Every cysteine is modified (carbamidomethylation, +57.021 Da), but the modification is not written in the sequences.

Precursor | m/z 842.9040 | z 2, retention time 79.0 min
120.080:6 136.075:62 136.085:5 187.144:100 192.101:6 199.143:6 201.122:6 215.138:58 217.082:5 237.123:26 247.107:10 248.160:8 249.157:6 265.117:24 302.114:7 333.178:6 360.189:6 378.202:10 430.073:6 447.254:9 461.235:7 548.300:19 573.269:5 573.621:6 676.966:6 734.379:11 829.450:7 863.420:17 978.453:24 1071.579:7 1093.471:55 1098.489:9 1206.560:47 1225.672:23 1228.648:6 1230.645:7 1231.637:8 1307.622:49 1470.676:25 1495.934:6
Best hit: TLYTLDDEWTNSVK
Assignment confidence: high
PTMs: none | Formula: C75H113N17O27 | Theoretical neutral mass: 1683.7992 Da | Share of listed intensity explained: 78% | Cleavages seen: 9 of 13 | Protein: Alpha-1,3-mannosyltransferase MNN1 (MNN1, P39106) | Species: Saccharomyces cerevisiae | Measured neutral mass: 1683.793 Da | Order not fixed by the main ion series: T1-L2, N11-K14
Matched peaks:
- y4, 447.254
- y5, 548.300
- y6, 734.379
- y7, 863.420
- y8, 978.453
- y9, 1093.471
- y10, 1206.560
- y11, 1307.622
- y12, 1470.676
- b2, 215.138
- b3, 378.202
- b3-H2O, 360.189
- b4-H2O, 461.235
- a2, 187.144
- internal YT-CO, 237.123
- internal YT-H2O, 247.107
- internal YT, 265.117
- imm. Y, 136.075

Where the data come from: Sample origin: Saccharomyces cerevisiae. Experimental condition: strain: S288c (ATCC 204508); material: tryptic digest of whole cells with spiked-in protein digests; spike-in mixture: sample 1. Protein cleavage by trypsin. Fragmentation: HCD; instrument: Q Exactive.